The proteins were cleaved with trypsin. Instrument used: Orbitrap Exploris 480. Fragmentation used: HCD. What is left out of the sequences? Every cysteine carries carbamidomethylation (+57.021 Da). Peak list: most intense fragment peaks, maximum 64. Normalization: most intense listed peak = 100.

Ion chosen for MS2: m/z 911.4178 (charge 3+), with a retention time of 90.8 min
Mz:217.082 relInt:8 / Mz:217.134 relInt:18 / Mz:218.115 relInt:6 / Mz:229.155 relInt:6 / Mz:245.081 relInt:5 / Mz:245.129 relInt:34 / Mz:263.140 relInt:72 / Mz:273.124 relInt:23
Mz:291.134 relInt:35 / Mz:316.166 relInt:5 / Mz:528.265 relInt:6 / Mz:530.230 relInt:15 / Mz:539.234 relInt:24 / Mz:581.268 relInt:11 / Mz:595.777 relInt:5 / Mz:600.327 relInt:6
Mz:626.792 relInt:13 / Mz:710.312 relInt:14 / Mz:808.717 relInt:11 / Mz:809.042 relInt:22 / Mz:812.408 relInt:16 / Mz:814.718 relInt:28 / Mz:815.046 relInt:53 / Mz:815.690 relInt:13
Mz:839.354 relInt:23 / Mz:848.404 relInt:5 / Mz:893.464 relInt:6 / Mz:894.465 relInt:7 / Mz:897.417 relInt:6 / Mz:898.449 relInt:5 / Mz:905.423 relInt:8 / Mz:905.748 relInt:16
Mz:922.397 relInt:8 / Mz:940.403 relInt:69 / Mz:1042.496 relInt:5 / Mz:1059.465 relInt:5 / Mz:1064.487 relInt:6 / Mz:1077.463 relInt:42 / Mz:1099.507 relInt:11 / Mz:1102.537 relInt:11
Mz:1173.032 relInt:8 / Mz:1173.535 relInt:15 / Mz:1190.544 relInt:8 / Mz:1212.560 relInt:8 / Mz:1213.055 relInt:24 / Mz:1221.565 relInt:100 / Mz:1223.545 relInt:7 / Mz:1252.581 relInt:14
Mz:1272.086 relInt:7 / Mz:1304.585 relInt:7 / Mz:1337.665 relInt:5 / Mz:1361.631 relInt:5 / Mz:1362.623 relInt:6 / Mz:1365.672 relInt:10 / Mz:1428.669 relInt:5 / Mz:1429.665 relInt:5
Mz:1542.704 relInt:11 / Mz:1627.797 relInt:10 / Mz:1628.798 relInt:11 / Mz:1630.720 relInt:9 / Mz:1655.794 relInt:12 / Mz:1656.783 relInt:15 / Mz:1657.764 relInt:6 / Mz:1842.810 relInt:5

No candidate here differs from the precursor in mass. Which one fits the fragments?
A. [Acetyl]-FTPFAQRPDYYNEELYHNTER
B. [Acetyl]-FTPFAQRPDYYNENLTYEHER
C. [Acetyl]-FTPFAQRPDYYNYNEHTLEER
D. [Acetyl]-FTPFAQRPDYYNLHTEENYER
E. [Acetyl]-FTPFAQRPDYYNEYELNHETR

Final answer: D, [Acetyl]-FTPFAQRPDYYNLHTEENYER.

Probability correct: 85%
Annotated peaks: 581.268 (y(4)+), 710.312 (y(5)+), 839.354 (y(6)+), 940.403 (y(7)+), 1077.463 (y(8)+), 539.234 (y(8)++), 1190.544 (y(9)+), 595.777 (y(9)++), 1304.585 (y(10)+), 1630.720 (y(12)+), 1842.810 (y(14)+), 1099.507 (y(17)++), 1173.032 (y(18)++), 1221.565 (y(19)++), 1272.086 (y(20)++), 291.134 (b(2)+), 1102.537 (b(9)+), 1428.669 (b(11)+), 1542.704 (b(12)+), 1655.794 (b(13)+), 922.397 (y(7)-H2O+), 530.230 (y(8)-H2O++), 1212.560 (y(19)-H2O++), 1213.055 (y(19)-NH3++), 273.124 (b(2)-H2O+), 263.140 (a(2)+), 1627.797 (a(13)+), 905.423 (parent-H2O+++), 905.748 (parent-NH3+++), 217.134 (int. PF-CO), 245.129 (int. PF), 316.166 (int. PFA), 600.327 (int. PFAQR), 1173.535 (y(18)++ 13C), 1429.665 (b(11)+ 13C), 1628.798 (a(13)+ 13C)